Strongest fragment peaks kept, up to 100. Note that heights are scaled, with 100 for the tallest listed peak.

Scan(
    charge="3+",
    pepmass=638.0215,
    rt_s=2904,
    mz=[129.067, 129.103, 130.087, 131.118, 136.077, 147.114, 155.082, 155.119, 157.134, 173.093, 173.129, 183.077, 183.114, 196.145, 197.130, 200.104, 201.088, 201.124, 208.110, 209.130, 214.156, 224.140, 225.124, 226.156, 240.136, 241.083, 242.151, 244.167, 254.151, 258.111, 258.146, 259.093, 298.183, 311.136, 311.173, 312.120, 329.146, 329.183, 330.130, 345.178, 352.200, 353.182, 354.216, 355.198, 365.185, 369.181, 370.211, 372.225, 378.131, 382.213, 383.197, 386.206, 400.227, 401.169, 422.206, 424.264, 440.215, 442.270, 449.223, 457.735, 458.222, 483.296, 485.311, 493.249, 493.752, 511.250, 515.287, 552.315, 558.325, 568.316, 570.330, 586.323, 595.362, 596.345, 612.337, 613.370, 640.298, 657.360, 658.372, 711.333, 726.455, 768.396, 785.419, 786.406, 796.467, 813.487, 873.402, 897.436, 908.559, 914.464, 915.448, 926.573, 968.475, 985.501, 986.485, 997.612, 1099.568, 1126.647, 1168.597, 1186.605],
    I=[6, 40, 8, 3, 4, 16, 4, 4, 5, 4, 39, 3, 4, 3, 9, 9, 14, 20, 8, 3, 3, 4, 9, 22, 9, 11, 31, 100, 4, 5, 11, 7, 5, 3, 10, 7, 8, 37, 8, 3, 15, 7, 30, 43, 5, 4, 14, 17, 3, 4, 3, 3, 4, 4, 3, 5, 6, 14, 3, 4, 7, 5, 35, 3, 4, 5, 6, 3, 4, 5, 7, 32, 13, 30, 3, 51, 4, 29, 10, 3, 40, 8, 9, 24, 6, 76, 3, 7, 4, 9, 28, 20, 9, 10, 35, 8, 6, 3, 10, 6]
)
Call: KESLGAAQ[Deamidated]EALSIQLQPK (near certain, 99%)
Error: +5.9 ppm
Explained intensity: 81%
Protein: Zinc finger protein 232 (ZNF232, Q9UNY5)
Position in protein: 183-200
Fragment matches: int(GA) = 129.067 | y1-H2O = 129.103 | y1-NH3 = 130.087 | y1 = 147.114 | b3^2+ = 173.093 | int(SL-CO) = 173.129 | int(SL-H2O) = 183.114 | int(GAA) = 200.104 | int(AQ[Deamidated]) = 201.088 | int(SL) = 201.124 | int(IQ-CO) = 214.156 | y2-H2O = 226.156 | b2-H2O = 240.136 | int(Q[Deamidated]E-H2O) = 241.083 | int(IQ) = 242.151 | y2 = 244.167 | b2 = 258.146 | int(Q[Deamidated]E) = 259.093 | int(AQ[Deamidated]E-H2O) = 312.120 | int(GAAQ[Deamidated]) = 329.146 | b7^2+ = 329.183 | int(AQ[Deamidated]E) = 330.130 | b3 = 345.178 | y3-H2O = 354.216 | y3-NH3 = 355.198 | int(QLQ) = 370.211 | y3 = 372.225 | int(AAQ[Deamidated]E) = 401.169 | int(LSIQ) = 442.270 | b9-H2O^2+ = 449.223 | int(IQLQ) = 483.296 | y4 = 485.311 | b5 = 515.287 | a6 = 558.325 | b6-H2O = 568.316 | b6 = 586.323 | y5-NH3 = 596.345 | y5 = 613.370 | b7 = 657.360 | y6 = 726.455 | b8-H2O = 768.396 | b8 = 786.406 | y7-NH3 = 796.467 | y7 = 813.487 | b9-H2O = 897.436 | y8-H2O = 908.559 | b9 = 915.448 | y8 = 926.573 | b10-H2O = 968.475 | b10 = 986.485 | y9 = 997.612 | b11 = 1099.568 | y10 = 1126.647 | b12-H2O = 1168.597 | b12 = 1186.605

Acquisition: Source species: Homo sapiens. Proteolytic enzyme: trypsin. Fragmented by HCD.